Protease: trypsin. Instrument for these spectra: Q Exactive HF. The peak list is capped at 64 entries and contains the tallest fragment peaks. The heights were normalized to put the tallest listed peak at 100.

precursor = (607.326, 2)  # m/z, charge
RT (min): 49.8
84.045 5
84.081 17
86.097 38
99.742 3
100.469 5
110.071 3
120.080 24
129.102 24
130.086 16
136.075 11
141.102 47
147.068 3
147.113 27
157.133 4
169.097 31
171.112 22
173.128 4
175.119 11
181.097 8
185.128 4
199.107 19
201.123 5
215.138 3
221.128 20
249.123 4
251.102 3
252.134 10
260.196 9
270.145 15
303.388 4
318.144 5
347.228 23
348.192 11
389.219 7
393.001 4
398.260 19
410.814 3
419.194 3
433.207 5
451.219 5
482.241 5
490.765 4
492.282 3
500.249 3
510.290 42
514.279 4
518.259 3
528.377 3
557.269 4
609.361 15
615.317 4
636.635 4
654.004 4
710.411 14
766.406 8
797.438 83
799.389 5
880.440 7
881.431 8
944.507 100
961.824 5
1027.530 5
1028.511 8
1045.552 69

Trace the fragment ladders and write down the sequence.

The precursor sits at m/z 607.326 with charge 2+, so the neutral mass is 1212.637 Da.

y ladder as read from the C-terminus, with water plus a proton (19.018) as the base:
y1 147.113: +128.095 = K
y2 260.196: +113.083 = L/I
y3 347.228: +87.032 = S
y4 510.290: +163.062 = Y
y5 609.361: +99.071 = V
y6 710.411: +101.050 = T
y7 797.438: +87.027 = S
y8 944.507: +147.069 = F
y9 1045.552: +101.045 = T
Beyond the last y ion, up to the whole peptide (MH+): 168.09 = tentatively A + P, order unknown

b series, read from the N-terminus, beginning at a proton (1.007):
b2 169.097: +168.090 = tentatively A + P, order unknown
b3 270.145: +101.048 = T

Reading, N- to C-terminus: [168.090]TFSTVYSLK (unresolved stretches are given as masses). Leu and Ile weigh the same, so both are written L.

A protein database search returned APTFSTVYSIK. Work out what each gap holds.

Gap 168.090 -> AP (168.090)
Its calculated mass is 1212.639 Da, and the precursor gives 1212.637.

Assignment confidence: almost certain, 99%
Fragment matches:
- 84.081: immonium K-NH3
- 86.097: immonium L/I
- 120.080: immonium F
- 129.102: y1-H2O
- 130.086: y1-NH3
- 136.075: immonium Y
- 141.102: a2
- 147.113: y1
- 169.097: b2
- 171.112: internal-PT-CO
- 173.128: internal-TV-CO
- 181.097: internal-PT-H2O
- 199.107: internal-PT
- 201.123: internal-TV
- 221.128: internal-TF-CO
- 249.123: internal-TF
- 251.102: internal-YS
- 252.134: b3-H2O
- 260.196: y2
- 270.145: b3
- 347.228: y3
- 433.207: internal-PTFS
- 451.219: internal-STVY
- 492.282: y4-H2O
- 510.290: y4
- 514.279: y9-H2O(2+)
- 609.361: y5
- 710.411: y6
- 797.438: y7
- 944.507: y8
- 1045.552: y9